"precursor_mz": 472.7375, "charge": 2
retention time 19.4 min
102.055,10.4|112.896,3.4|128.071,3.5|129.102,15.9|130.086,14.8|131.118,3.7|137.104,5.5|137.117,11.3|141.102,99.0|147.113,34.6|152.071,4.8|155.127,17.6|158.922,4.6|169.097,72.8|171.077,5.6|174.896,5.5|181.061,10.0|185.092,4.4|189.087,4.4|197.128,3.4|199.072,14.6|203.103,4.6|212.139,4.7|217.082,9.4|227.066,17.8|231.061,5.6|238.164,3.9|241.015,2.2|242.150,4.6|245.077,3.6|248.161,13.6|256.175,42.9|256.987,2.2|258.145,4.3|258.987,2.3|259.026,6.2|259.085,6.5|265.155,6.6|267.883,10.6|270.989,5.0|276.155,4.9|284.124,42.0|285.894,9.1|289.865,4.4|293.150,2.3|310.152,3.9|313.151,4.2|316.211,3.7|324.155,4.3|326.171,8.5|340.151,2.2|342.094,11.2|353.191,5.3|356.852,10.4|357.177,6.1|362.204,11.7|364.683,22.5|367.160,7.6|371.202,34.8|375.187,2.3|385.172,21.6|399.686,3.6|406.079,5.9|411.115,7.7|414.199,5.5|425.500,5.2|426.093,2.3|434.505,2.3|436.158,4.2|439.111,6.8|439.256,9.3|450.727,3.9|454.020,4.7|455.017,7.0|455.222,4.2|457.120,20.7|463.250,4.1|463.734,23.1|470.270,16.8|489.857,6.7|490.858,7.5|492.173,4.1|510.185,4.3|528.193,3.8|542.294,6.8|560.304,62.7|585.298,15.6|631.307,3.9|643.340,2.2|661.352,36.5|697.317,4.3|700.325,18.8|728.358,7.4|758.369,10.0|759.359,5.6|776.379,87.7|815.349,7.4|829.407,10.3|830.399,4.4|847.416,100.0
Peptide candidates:
1. PADTPTNTK (99%)
Modifications: none
Molecular formula: C39H65N11O16
Calculated mass: 943.4611 Da
Intensity explained: 57%
Protein match: Proliferation marker protein Ki-67 (MKI67, P46013)
Species: Homo sapiens
Order not fixed by the main ion series: none
Assignments: y1-H2O (129.102), y1-NH3 (130.086), a2 (141.102), y1 (147.113), b2 (169.097), int. DT-CO (189.087), int. DT-H2O (199.072), int. DT (217.082), y2 (248.161), b3 (284.124), int. PTN (313.151), a4 (357.177), y3 (362.204), b4-H2O (367.160), b4 (385.172), int. TPTN (414.199), y4 (463.250), prec-H2O++ (463.734), y5-H2O (542.294), y5 (560.304), y6-H2O (643.340), y6 (661.352), b7 (697.317), y7-H2O (758.369), y7-NH3 (759.359), y7 (776.379), y8-H2O (829.407), y8 (847.416)

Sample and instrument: The sample originates from Homo sapiens. Recorded for this sample: material: cells; strain: 143B.TK- and its rho0 derivative (mixed); method: SILAC labelling, Q Exactive; silac mix: rho0 cells versus parental 143B.TK- cells. Fragmentation type: HCD.